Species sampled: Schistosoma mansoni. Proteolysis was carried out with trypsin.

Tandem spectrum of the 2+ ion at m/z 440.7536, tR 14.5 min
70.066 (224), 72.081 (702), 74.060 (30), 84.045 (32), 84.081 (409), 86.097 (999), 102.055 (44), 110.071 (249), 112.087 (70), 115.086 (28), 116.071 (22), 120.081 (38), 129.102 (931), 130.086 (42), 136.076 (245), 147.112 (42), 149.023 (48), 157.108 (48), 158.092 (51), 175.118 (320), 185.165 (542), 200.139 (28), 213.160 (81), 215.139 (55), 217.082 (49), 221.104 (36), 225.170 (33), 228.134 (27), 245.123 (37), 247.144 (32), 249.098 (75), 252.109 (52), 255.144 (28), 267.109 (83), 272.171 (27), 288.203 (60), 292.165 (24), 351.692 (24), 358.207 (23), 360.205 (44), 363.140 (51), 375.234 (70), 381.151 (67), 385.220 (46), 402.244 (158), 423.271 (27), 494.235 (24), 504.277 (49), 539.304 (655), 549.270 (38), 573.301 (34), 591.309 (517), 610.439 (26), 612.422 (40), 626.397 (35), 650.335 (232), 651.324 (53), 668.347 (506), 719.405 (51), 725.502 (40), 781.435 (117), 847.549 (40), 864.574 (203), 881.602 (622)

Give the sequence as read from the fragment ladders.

Neutral precursor mass: 879.493 Da, from m/z 440.7536 at charge 2+.

y series, C-terminal residue first, counted from water plus a proton (19.018):
y1 175.118: +156.100 = R
y2 288.203: +113.085 = L/I
y3 402.244: +114.041 = N
y4 539.304: +137.060 = H
y5 668.347: +129.043 = E
y6 781.435: +113.088 = L/I
Gap between the last y ion and the whole peptide (MH+): 99.06 = V

Spectrum assigned to VIEHNIR (calc. 879.493 Da). Caveat: nothing in these steps tells L from I.

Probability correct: 99%
Fragment annotation: imm(V) 72.081, imm(E-H2O) 84.045, imm(L/I) 86.097, imm(E) 102.055, imm(H) 110.071, imm(R-NH3) 112.087, y1-H2O+ 157.108, y1-NH3+ 158.092, y1+ 175.118, a2+ 185.165, NI-CO internal 200.139, b2+ 213.160, NI internal 228.134, EH-H2O internal 249.098, HN internal 252.109, EH internal 267.109, y2+ 288.203, EHN-H2O internal 363.140, EHN internal 381.151, y3-NH3+ 385.220, y3+ 402.244, IEHN internal 494.235, y4+ 539.304, y5-H2O+ 650.335, y5-NH3+ 651.324, y5+ 668.347, y6+ 781.435
Probable second peptide in the scan: YKSELSR [z=2] - b2+ 292.165, y3+ 375.234, y4+ 504.277, y5+ 591.309, y6+ 719.405